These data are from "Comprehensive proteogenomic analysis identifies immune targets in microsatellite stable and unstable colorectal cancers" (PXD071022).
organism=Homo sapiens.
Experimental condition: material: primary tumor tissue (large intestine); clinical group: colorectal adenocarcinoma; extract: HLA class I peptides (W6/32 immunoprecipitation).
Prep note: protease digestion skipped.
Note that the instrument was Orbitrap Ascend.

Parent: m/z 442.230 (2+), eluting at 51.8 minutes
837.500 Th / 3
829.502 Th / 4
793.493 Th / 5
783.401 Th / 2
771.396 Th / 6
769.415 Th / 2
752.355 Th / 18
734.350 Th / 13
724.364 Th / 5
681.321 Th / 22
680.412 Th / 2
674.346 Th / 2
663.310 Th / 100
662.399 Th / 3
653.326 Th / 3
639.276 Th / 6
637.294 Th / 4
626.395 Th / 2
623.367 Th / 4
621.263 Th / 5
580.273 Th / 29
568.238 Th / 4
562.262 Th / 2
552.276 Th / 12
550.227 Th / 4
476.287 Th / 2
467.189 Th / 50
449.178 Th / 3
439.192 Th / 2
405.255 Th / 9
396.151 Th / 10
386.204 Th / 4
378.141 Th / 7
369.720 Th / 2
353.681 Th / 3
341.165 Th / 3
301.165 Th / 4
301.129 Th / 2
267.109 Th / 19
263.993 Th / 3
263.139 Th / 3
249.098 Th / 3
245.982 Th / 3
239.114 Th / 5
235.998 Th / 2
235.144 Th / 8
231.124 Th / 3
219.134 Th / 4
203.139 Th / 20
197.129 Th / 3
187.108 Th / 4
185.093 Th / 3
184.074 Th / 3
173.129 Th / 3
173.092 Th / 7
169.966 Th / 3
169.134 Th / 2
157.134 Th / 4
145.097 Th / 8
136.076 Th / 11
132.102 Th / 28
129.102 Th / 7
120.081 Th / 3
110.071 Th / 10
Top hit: HEEAITAL
Match confidence: confident
Elemental formula: C38H62N10O14
Calculated monoisotopic mass: 882.4447 Da
Share of listed intensity explained: 71%
Bond coverage: 6 of 7
Precursor neutral mass: 882.445 Da
Residues the ladder does not order: H1-E2
Assigned peaks: b_6-H2O = 663.310 | b_4 = 467.189 | b_5 = 580.273 | y_1 = 132.102 | b_6 = 681.321 | y_2 = 203.139 | b_2 = 267.109 | b_7 = 752.355 | b_7-H2O = 734.350 | a_5 = 552.276 | b_3 = 396.151 | imm. H = 110.071 | TA-CO internal = 145.097 | b_3-H2O = 378.141 | TA internal = 173.092 | a_7 = 724.364 | a_2 = 239.114 | b_2-H2O = 249.098 | b_6²⁺ = 341.165 | b_4-H2O = 449.178 | a_6 = 653.326 | a_4 = 439.192 | b_5-H2O = 562.262